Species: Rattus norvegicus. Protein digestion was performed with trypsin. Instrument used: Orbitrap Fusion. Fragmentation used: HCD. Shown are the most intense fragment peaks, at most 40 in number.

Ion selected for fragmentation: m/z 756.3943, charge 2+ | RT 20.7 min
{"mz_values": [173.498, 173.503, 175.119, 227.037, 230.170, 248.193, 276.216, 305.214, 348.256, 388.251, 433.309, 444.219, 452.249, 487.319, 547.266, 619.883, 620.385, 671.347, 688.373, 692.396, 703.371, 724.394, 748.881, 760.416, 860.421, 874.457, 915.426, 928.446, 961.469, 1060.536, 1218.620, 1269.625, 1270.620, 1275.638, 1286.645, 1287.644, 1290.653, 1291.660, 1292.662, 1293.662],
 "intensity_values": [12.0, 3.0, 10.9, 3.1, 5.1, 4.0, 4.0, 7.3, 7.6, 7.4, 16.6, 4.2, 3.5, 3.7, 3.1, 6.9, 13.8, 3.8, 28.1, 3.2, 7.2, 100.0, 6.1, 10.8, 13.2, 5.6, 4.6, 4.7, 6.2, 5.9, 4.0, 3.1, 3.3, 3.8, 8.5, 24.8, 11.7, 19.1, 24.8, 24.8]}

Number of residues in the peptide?
11 residues.

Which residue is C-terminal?
R = arginine.

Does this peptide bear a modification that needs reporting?
Yes, the following: a TMTpro tag on the N-terminus and oxidation on M1.

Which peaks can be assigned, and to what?
175.12: y1 | 305.21: tag ion | 444.22: y4-NH3 | 452.25: b1 | 487.32: b2-CH4SO | 671.35: y6-NH3 | 688.37: y6 | 724.39: p-CH4SO++ | 760.42: b5-CH4SO | 860.42: y8 | 874.46: b6-CH4SO | 961.47: y9 | 1060.54: y10

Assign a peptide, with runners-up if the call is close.
(tmtpro)-M(ox)VTGDNINTAR (secure)

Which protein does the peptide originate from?
Plasma membrane calcium-transporting ATPase 2 (Atp2b2, P11506), residues 729 to 739; the same sequence is also encoded elsewhere (other genes: 2).

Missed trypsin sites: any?
No site was missed.